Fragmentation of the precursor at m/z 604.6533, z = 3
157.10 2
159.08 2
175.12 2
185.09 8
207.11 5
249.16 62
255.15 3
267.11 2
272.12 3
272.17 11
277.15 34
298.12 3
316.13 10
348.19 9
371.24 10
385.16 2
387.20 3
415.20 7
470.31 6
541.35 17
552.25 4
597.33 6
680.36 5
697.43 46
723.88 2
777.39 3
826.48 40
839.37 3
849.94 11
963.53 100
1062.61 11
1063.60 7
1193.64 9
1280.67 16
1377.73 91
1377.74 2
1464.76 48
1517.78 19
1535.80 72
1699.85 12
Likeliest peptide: LYASPSMVHEGVAVVPR, secure
Modifications: none; Elemental formula: C81H130N22O23S; Monoisotopic mass: 1810.9400 Da; Precursor mass error: -1.1 ppm; Matched intensity: 95%; Backbone bonds with an ion: 15 of 16; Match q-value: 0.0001; Organism: Homo sapiens; Precursor neutral mass: 1810.938 Da; Specificity: one end was not made by the enzyme
Peaks accounted for: 963.53 = y9 | 1377.73 = y13 | 1535.80 = y15 | 249.16 = a2 | 1464.76 = y14 | 697.43 = y7 | 826.48 = y8 | 277.15 = b2 | 1517.78 = y15-H2O | 541.35 = y5 | 1280.67 = y12 | 272.17 = y2 | 1062.61 = y10 | 849.94 = y16++ | 316.13 = int. PSM | 371.24 = y3 | 1193.64 = y11 | 348.19 = b3 | 185.09 = int. SP | 415.20 = int. PSMV | 470.31 = y4 | 597.33 = y11++ | 680.36 = y13-H2O++ | 552.25 = int. PSMVH | 255.15 = y2-NH3 | 298.12 = int. PSM-H2O | 272.12 = int. SPS | 175.12 = y1 | 723.88 = y14-H2O++ | 157.10 = int. GV | 159.08 = int. AS | 267.11 = int. HE

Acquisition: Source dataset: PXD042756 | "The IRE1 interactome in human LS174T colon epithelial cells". This sample is of Homo sapiens origin. Sample details: strain: LS174T; material: colon epithelial cell line. The digesting enzyme was trypsin. Source instrument: Q Exactive. Fragments with a clear isotope pattern were recalculated as singly charged ions.